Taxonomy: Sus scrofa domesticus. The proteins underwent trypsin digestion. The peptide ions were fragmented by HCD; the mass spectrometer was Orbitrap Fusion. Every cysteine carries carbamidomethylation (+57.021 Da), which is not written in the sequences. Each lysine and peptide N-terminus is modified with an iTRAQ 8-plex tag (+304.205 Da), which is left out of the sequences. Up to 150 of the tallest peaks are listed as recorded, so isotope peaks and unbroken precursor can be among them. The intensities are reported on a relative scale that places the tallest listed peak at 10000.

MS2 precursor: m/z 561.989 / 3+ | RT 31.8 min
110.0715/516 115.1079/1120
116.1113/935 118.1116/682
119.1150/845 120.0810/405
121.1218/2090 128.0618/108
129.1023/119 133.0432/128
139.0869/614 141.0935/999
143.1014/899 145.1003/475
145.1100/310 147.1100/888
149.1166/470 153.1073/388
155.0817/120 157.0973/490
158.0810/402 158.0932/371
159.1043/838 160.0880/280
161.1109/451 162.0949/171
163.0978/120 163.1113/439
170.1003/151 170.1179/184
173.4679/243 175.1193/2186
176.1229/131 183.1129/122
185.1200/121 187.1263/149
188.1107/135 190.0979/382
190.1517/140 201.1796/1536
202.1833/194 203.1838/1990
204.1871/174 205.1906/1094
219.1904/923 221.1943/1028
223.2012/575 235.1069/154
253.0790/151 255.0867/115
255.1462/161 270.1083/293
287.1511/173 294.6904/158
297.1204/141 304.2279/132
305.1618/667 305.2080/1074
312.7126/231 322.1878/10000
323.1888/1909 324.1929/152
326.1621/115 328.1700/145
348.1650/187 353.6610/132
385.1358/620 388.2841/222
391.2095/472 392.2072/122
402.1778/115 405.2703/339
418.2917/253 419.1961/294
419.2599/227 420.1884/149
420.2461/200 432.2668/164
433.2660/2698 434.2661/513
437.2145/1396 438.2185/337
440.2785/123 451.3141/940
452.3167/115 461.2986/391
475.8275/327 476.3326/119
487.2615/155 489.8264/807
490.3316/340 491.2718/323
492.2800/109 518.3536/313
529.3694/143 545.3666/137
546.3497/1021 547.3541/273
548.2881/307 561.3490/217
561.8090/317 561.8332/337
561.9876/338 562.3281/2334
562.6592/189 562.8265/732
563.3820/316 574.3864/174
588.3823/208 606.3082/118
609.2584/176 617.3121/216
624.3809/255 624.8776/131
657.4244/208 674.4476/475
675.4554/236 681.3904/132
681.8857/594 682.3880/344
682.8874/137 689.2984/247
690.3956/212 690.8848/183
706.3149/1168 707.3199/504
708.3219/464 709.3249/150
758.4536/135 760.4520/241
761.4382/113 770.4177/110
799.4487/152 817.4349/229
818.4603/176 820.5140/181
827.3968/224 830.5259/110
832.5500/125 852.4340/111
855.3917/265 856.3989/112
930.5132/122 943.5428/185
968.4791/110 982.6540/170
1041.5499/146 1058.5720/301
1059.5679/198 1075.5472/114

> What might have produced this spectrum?
QLKPGDN(deam)FR (99%)

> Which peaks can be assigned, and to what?
ion	m/z
reporter	115.1079
reporter	116.1113
reporter	118.1116
reporter	119.1150
reporter	121.1218
int. PG	155.0817
y1-NH3	158.0932
y1	175.1193
y1 isotope	176.1229
int. PGD	270.1083
y2-NH3	305.1618
y2	322.1878
y2 isotope	323.1888
y2 2nd isotope	324.1929
y6 2+	353.6610
int. PGDN(deam)	385.1358
a1	405.2703
y3-NH3	420.1884
b1	433.2660
b1 isotope	434.2661
y3	437.2145
y3 isotope	438.2185
b3 2+	489.8264
b3 2+ isotope	490.3316
a2	518.3536
b2	546.3497
b2 isotope	547.3541
precursor 3+	561.9876
y5	609.2584
b6 2+	624.3809
b6 2+ isotope	624.8776
b7 2+	681.8857
b7 2+ isotope	682.3880
b7 2+ 2nd isotope	682.8874
y6-NH3	689.2984
y6	706.3149
y6 isotope	707.3199
y6 2nd isotope	708.3219
y6 3rd isotope	709.3249

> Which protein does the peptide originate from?
Titin (A0A480SN35), residues 26172 to 26180; it is shared, with other genes numbering 18.

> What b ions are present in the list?
b1, b2, b3, b6 and b7.